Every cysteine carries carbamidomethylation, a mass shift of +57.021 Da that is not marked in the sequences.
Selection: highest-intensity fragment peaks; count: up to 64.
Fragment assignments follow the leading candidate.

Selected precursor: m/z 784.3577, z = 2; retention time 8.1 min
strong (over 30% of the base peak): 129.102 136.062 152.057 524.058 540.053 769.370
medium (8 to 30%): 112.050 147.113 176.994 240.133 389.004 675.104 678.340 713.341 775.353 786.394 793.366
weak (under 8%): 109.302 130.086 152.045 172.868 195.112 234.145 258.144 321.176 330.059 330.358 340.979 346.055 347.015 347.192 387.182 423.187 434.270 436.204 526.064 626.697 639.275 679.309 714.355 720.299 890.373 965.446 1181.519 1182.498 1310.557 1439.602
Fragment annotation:
129.102	y1-H2O
775.353	b7
678.340	y6
147.113	y1
793.366	y7
240.133	b2-H2O
321.176	y3
258.144	b2
890.373	b8
965.446	y9
1181.519	y11
1310.557	y12
234.145	y2
720.299	y13++
436.204	y4
1439.602	y13
130.086	y1-NH3
387.182	b3
Candidates, best first:
  KEESETAN[Deamidated]KNDSSK: very high
Share of listed intensity explained: 25%
Neutral mass: 1566.701 Da

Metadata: Species of origin: Homo sapiens. Sample details: run type: fraction series; strain: HCCLM3; material: cells; health: hepatocellular carcinoma; method: Q Exactive, data-dependent LC-MS/MS. For these spectra the fragmentation method was HCD.